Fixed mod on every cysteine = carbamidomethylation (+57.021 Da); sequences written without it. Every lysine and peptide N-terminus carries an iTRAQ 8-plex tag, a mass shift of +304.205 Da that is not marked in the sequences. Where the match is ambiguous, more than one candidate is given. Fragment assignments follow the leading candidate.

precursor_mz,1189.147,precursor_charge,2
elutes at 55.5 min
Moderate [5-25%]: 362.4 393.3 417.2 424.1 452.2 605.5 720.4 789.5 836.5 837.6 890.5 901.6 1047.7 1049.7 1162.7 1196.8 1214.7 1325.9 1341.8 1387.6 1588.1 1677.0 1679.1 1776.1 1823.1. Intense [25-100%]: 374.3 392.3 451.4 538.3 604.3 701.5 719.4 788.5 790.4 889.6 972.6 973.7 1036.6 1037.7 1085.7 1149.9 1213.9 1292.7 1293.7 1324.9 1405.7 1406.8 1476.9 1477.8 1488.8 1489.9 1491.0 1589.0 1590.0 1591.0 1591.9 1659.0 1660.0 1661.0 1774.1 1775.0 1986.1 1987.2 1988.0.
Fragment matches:
- 392.3: b1
- 393.3: b1+i
- 451.4: y1
- 452.2: y1+i
- 538.3: y2
- 604.3: b3
- 605.5: b3+i
- 701.5: y3
- 719.4: b4
- 720.4: b4+i
- 788.5: y4
- 789.5: y4+i
- 790.4: b5
- 889.6: b6
- 890.5: b6+i
- 901.6: y5
- 972.6: y6
- 973.7: y6+i
- 1036.6: b7
- 1037.7: b7+i
- 1085.7: y7
- 1196.8: y8-NH3
- 1213.9: y8
- 1214.7: y8+i
- 1292.7: b9
- 1293.7: b9+i
- 1324.9: y9-NH3
- 1325.9: y9-NH3+i
- 1341.8: y9
- 1405.7: b10
- 1406.8: b10+i
- 1476.9: b11
- 1477.8: b11+i
- 1488.8: y10
- 1489.9: y10+i
- 1588.1: y11
- 1590.0: b12
- 1591.0: b12+i
- 1659.0: y12
- 1660.0: y12+i
- 1677.0: b13
- 1774.1: y13
- 1986.1: y15
- 1987.2: y15+i
Rank 1: SPDDAVFQQIALSYSK [99%]
Molecular formula: C93[13C]14H169N25[15N]2O33
Theoretical neutral mass: 2376.2786 Da
Backbone bonds with an ion: 14 of 15
Source protein: Carboxypeptidase D (Cpd, Q9JHW1)
Position in protein: 694-709
Residues the ladder does not order: P2-D3

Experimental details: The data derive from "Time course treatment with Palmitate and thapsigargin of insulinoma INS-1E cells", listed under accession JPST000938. Sample organism: Rattus rattus. Sample details: material: INS-1E insulinoma cells; strain: INS-1E. Proteolytic enzyme: trypsin. Spectra were acquired by CID fragmentation; the instrument was LTQ Orbitrap Velos. The fragment scans are low resolution (about ±0.5 m/z).